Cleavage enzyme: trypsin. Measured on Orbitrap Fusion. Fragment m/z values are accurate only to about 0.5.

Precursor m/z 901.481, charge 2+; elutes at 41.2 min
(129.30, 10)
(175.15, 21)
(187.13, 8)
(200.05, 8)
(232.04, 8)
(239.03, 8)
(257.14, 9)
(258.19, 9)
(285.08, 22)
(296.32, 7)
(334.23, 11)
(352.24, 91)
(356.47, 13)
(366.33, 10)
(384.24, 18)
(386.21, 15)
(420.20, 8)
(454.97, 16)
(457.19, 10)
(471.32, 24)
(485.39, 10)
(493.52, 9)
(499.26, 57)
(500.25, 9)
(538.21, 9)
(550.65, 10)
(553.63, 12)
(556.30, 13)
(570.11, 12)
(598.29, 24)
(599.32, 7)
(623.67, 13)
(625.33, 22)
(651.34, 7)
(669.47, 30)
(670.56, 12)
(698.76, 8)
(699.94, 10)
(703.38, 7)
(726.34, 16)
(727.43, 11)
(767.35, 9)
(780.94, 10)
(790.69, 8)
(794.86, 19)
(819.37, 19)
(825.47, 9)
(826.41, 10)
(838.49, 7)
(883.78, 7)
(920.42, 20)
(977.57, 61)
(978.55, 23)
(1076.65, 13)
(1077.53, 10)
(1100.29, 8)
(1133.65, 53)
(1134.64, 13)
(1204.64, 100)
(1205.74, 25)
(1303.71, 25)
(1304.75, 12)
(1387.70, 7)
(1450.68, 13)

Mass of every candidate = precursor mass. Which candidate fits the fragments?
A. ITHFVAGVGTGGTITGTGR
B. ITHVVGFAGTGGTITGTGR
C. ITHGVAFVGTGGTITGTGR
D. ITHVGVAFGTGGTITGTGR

The answer is A. Matches among the b and y ions: 17 for A, 13 for B, 12 for C and 12 for D.

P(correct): 99%
Fragment annotation:
* 175.15 = y1
* 232.04 = y2
* 819.37 = y9
* 920.42 = y10
* 977.57 = y11
* 1076.65 = y12
* 1133.65 = y13
* 1204.64 = y14
* 1303.71 = y15
* 1450.68 = y16
* 352.24 = b3
* 499.26 = b4
* 598.29 = b5
* 669.47 = b6
* 726.34 = b7
* 825.47 = b8
* 334.23 = b3-H2O
* 651.34 = b6-H2O
* 187.13 = a2
* 471.32 = a4
* 500.25 = b4 M+1
* 599.32 = b5 M+1
* 670.56 = b6 M+1
* 978.55 = y11 M+1
* 1077.53 = y12 M+1
* 1134.64 = y13 M+1
* 1205.74 = y14 M+1
* 1304.75 = y15 M+1